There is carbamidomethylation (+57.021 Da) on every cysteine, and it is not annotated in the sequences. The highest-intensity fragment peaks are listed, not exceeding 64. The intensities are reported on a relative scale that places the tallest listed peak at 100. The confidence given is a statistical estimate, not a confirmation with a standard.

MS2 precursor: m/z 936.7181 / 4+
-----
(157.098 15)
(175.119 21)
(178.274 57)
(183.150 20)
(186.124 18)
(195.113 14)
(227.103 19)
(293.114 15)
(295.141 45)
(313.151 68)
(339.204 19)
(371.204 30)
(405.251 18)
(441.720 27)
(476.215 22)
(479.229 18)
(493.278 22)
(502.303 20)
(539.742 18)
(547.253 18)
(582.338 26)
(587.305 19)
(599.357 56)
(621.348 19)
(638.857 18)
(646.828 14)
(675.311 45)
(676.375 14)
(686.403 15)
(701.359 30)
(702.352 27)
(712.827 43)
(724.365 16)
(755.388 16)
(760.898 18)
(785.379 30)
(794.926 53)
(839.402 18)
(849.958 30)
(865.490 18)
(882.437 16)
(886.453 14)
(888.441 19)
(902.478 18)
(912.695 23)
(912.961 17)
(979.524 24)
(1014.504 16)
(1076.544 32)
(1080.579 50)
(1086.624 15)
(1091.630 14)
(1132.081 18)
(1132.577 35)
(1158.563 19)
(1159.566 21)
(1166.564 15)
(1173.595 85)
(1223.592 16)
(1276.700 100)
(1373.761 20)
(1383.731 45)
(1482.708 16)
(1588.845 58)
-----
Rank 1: no peptide assigned
Measured neutral mass: 3742.843 Da

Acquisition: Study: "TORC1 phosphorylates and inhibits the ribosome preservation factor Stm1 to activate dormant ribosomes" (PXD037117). Species in the dataset: Saccharomyces cerevisiae and Homo sapiens. Recorded for this sample: extract: phosphopeptides (Fe(III)-IMAC enrichment). Measurements were performed with Orbitrap Fusion Lumos as the instrument.